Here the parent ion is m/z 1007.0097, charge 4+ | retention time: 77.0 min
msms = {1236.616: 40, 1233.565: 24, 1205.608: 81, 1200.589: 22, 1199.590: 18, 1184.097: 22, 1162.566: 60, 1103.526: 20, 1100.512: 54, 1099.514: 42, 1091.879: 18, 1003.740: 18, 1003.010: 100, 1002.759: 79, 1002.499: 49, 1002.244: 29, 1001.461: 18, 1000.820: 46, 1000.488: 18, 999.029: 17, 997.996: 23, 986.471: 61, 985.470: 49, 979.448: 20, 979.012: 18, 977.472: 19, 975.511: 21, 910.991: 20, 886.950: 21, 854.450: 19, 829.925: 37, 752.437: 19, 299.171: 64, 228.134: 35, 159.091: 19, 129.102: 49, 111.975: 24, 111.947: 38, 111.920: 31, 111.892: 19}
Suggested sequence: LNALKPDNRIESEGGLIETW(+15.99)NPNNKPFQC(+57.02)AGVALSR 0.40
Annotation: 159.091 (immonium W) | 228.134 (b(2)) | 299.171 (b(3)) | 752.437 (b(7)) | 829.925 (y(15)++) | 854.450 (b(16)++) | 886.950 (y(16)++) | 910.991 (b(17)++) | 975.511 (b(18)++) | 1002.499 (parent-H2O++++) | 1002.759 (parent-NH3++++) | 1003.010 (parent-NH3++++ M+1) | 1091.879 (y(29)+++) | 1162.566 (y(31)+++) | 1184.097 (b(21)++) | 1205.608 (y(11))

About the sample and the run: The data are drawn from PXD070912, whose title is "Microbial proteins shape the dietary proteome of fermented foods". The sample: material: tempeh; extract: SDS lysate, S-Trap tryptic peptides. Peptides were generated by digestion with trypsin. Precursors were fragmented using HCD; instrument: Orbitrap Exploris 480.